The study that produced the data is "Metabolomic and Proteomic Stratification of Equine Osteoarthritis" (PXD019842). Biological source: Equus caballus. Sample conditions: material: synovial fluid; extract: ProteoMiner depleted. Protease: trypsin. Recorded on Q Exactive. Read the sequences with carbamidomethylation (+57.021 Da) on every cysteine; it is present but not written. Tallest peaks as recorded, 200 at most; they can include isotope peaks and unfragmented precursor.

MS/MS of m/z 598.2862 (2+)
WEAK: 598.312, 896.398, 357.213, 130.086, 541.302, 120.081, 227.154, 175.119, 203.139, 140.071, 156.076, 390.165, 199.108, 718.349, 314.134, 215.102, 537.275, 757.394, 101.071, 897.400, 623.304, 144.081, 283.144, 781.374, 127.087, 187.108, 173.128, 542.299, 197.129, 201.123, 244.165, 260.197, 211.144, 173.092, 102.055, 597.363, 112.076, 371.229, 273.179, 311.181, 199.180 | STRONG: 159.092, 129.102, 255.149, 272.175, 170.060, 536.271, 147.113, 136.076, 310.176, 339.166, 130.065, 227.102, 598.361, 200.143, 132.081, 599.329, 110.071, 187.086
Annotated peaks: 147.113: y(1) +K; 310.176: y(2) +Y; 536.271: y(4) +PE; 623.304: y(5) +S; 781.374: y(7) +GT; 896.398: y(8) +D; 129.102: y(1)-H2O; 130.086: y(1)-NH3; 272.175: a(2); 314.134: SPE internal; 390.165: PEY internal; 102.055: immonium E; 136.076: immonium Y; 159.092: immonium W; 273.179: a(2) iso1; 311.181: y(2) iso1; 537.275: y(4) iso1; 897.400: y(8) iso1
Peptide call: WLDGTSPEYK
P(correct): 99%
Chemical formula: C55H78N12O18; Theoretical neutral mass: 1194.5557 Da; Error: +1.8 ppm; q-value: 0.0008; Protein's organism: Equus caballus; Precursor neutral mass: 1194.558 Da; Order taken from the database: W1-L2, G4-T5, P7-E8